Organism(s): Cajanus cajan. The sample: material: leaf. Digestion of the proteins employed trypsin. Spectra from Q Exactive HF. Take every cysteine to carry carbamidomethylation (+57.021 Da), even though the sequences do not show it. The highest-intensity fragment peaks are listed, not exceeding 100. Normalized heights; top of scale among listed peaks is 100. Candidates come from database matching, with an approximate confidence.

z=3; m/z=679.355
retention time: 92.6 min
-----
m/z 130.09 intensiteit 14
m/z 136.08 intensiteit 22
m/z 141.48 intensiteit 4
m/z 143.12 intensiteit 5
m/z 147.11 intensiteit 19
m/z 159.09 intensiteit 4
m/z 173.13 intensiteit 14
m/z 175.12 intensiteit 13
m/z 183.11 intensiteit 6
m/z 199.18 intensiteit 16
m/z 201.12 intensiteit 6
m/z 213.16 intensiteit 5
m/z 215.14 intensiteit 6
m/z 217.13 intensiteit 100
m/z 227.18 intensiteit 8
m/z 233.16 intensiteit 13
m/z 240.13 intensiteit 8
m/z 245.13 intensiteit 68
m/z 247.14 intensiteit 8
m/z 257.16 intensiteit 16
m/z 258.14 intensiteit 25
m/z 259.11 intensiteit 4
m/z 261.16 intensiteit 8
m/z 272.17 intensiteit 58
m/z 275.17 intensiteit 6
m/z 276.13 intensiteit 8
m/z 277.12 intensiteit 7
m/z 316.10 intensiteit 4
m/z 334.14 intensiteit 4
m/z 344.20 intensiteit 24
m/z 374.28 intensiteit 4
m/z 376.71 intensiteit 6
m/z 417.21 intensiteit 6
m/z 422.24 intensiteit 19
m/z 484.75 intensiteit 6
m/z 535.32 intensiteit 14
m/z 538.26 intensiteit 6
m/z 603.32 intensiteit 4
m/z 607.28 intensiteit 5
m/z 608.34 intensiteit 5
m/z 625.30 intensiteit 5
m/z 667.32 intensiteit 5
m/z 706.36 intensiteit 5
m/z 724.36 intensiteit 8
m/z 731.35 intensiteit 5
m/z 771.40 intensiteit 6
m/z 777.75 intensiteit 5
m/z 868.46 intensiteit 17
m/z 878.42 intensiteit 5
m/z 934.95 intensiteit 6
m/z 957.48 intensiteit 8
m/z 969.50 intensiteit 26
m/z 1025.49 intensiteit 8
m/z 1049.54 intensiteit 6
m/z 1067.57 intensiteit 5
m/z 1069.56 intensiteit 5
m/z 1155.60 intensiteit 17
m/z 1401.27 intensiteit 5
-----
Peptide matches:
1) PFVLASHESVTGFELFQK	99%
Calculated mass: 2035.0415 Da
Intensity explained: 64%
Bond coverage: 11 of 17
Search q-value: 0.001
Organism: Cajanus cajan
Ion assignments:
y1 +K 147.11
y2 +Q 275.17
y3 +F 422.24
y4 +L 535.32
y7 +GFE 868.46
y8 +T 969.50
y10 +SV 1155.60
b2 +PF 245.13
b3 +V 344.20
b7++ 376.71
b9++ +ES 484.75
y1-NH3 130.09
y2-H2O 257.16
y2-NH3 258.14
b10-H2O 1049.54
a2 217.13
int. VT-CO 173.13
int. VT-H2O 183.11
int. VT 201.12
int. VL 213.16
int. LF-CO 233.16
int. FV 247.14
int. FE-H2O 259.11
int. LF 261.16
int. FQ 276.13
int. FE 277.12
int. GFE 334.14